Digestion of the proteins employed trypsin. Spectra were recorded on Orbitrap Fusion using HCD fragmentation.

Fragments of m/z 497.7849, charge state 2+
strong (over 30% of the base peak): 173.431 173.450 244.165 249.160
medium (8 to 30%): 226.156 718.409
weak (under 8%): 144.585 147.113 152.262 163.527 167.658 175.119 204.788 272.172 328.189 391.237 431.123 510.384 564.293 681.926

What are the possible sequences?
YILDVFPK
Confidence in the match: near certain
Not ruled out: nothing close

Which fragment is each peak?
| m/z | ion |
|---|---|
| 244.165 | y2 |
| 249.160 | a2 |
| 718.409 | y6 |
| 226.156 | y2-H2O |
| 328.189 | int. LDV |
| 147.113 | y1 |
| 391.237 | y3 |

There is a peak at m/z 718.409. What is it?
m/z 718.409 represents y6, namely the last 6 residues (LDVFPK), charge 1+.

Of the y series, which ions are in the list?
y1, y2, y3 and y6.

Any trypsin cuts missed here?
No missed sites.

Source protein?
Transcriptional regulator, sigma-54-dependent (CD630_23830, Q181W8), residues 242 to 249.